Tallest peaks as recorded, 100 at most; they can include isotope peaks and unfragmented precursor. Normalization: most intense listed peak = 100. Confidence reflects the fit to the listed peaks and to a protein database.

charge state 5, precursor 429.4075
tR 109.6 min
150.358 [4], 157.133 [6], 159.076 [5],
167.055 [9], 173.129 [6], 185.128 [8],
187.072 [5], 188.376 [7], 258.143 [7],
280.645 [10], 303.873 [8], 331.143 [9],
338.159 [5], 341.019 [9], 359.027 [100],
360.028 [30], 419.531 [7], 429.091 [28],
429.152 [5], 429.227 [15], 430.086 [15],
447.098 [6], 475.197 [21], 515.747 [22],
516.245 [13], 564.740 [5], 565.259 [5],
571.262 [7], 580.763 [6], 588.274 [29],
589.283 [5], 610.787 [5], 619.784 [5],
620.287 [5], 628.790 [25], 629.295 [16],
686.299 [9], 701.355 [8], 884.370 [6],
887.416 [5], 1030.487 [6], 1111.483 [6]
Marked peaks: 157.133 is int LA-CO, 159.076 is int AD-CO, 185.128 is int LA, 187.072 is int AD, 258.143 is b2, 331.143 is int C(+57.02)GI, 419.531 is y10^3, 475.197 is b4, 515.747 is y8^2, 516.245 is y8^2+i, 571.262 is b5-NH3, 588.274 is b5, 589.283 is b5+i, 619.784 is y10-H2O^2, 620.287 is y10-NH3^2, 628.790 is y10^2, 629.295 is y10^2+i, 686.299 is y11^2, 701.355 is b6, 887.416 is b8, 1030.487 is y8
Hits:
#1 KEC(+57.02)GILADPEGPFREC(+57.02)HK, probability 0.90
Formula: C91H143N27O29S2 | Calculated monoisotopic mass: 2141.9986 Da | Precursor error: +1.2 ppm | Backbone bonds with an ion: 7 of 17 | Source protein: Mucin-2 (Fcgbp, E9Q9C6) | Protein positions: 647-664 | Observed mass: 2142.001 Da

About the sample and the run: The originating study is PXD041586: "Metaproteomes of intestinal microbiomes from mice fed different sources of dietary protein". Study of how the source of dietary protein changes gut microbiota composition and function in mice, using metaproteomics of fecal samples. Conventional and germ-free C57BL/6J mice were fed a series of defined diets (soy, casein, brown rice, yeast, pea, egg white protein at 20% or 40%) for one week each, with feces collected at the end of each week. Conditions of this sample: strain: C57BL/6J; material: feces; treatment: 20% casein protein diet. The sample was digested using trypsin. Acquisition: HCD on Q Exactive HF.